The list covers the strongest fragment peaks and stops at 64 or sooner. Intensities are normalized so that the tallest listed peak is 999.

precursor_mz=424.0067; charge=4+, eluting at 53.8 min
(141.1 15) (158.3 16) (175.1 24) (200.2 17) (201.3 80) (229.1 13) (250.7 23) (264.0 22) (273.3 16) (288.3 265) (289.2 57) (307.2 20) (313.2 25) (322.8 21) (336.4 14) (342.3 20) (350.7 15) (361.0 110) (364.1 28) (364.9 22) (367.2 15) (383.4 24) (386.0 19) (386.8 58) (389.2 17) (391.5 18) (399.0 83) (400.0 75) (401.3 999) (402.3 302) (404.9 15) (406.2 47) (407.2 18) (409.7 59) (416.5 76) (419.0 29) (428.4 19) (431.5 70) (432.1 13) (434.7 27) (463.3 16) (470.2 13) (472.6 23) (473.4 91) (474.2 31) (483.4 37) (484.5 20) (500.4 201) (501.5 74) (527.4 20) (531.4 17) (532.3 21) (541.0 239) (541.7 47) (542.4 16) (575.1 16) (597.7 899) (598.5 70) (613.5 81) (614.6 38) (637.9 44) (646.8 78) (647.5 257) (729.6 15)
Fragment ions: 175.1 (y1 +R) | 288.3 (y2 +I) | 401.3 (y3 +I) | 500.4 (y4 +V) | 613.5 (y5 +L) | 541.0 (b7 2+) | 597.7 (b8 2+ +L) | 399.0 (b8 3+) | 383.4 (y3-H2O) | 361.0 (b7 3+ or b4-H2O 2+) | 402.3 (y3 iso1) | 501.5 (y4 iso1) | 614.6 (y5 iso1)
First choice: (tmt)-TRHNNLDLVIIR
Certainty: 98%
Could also be: n/a
Mods: a TMT 6/10/11-plex tag on the N-terminus
Formula: C71[13C]4H130N23[15N]O20
Monoisotopic mass: 1691.9998 Da
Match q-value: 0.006
Protein: Isocitrate dehydrogenase [NAD] subunit, mitochondrial (Idh3b, Q91VA7)
Order not fixed by the main ion series: T1-D7

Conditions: Organism(s): Mus musculus. Sample conditions: strain: Diversity Outbred; material: heart; mixed in run: 10 mice of ages 6, 12 and 18 months, both sexes. The proteins underwent trypsin digestion. The instrument was Orbitrap Fusion, and the fragmentation method was CID. The fragment scans are low resolution (about ±0.5 m/z).